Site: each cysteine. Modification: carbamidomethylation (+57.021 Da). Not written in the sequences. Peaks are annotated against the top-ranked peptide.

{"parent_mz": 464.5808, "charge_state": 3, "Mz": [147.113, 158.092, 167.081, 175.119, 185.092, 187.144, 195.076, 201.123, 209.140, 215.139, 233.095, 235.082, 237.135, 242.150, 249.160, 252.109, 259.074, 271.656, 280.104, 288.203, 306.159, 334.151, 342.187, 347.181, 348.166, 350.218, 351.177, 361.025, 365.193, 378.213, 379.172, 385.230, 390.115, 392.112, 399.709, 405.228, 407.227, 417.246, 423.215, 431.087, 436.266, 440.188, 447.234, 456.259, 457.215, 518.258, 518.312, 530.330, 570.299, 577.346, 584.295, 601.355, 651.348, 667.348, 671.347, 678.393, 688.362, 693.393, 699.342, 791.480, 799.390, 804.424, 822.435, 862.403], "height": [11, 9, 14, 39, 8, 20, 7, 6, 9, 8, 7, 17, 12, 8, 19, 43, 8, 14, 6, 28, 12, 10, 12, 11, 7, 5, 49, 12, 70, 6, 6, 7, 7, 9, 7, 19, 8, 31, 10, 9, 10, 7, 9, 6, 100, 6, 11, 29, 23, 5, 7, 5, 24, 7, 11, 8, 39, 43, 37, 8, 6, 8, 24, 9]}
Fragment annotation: y1-NH3 (158.092), y1 (175.119), y2 (288.203), b3 (342.187), y3 (417.246), b4-NH3 (440.188), b4 (457.215), y4 (530.330), b5 (570.299), a6 (671.347), y5 (693.393), b6 (699.342), y6-H2O (804.424), y6 (822.435), b7 (862.403)
Peptide: RGQDIEYIEIR
Reliability: very strong, 99%
Chemical formula: C60H98N18O20
Precursor error: +0.1 ppm
Backbone bonds with an ion: 8 of 10
Source protein: DNA repair protein RAD50 (RAD50, Q92878)
Location: 1156-1166
Organism: Homo sapiens
Termini: one end was not made by the enzyme

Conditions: Species of origin: Homo sapiens. Sample details: material: purified recombinant MRN complex with ATM and DNA; strain: Expi293F (expression host); treatment: BS3 crosslinking with 80 bp dsDNA, ATP and ATM; extract: in-gel trypsin digest. The digest was prepared with trypsin. The measurements were made on Orbitrap Exploris 480. Fragments with a clear isotope pattern were recalculated as singly charged ions.